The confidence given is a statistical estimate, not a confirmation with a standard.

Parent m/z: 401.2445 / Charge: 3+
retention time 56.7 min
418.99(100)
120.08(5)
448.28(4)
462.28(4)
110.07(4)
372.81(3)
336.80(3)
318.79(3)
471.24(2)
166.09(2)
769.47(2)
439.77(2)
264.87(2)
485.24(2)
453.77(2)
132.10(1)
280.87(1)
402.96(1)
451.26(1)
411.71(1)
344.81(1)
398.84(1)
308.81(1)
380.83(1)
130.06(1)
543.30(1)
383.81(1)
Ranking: {"KRLQLFHLF": "probable"}
Mods: none | Chemical formula: C59H92N16O11 | Monoisotopic mass: 1200.7131 Da | Precursor mass error: -1.2 ppm | Matched intensity: 12% | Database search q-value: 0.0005 | Protein match: N-acetyltransferase 8 (NAT8, Q9UHE5) | Position in protein: 135-143 | Measured neutral mass: 1200.712 Da | Stretches of unproven order: K1-H7
Peak labels:
418.99(100) ?
120.08(5) immonium F
448.28(4) ?
462.28(4) b7²⁺
110.07(4) immonium H
372.81(3) ?
336.80(3) ?
318.79(3) ?
471.24(2) ?
166.09(2) y1
769.47(2) b6-NH3
439.77(2) ?
264.87(2) ?
485.24(2) ?
453.77(2) b7-NH3²⁺
132.10(1) ?
280.87(1) ?
402.96(1) ?
451.26(1) ?
411.71(1) ?
344.81(1) ?
398.84(1) ?
308.81(1) ?
380.83(1) ?
130.06(1) ?
543.30(1) ?
383.81(1) ?

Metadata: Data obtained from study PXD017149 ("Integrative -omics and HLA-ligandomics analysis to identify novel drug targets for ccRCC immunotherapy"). Sample species: Homo sapiens. Protease treatment was omitted before the peptides were measured. Spectra from LTQ Orbitrap, fragmentation method HCD.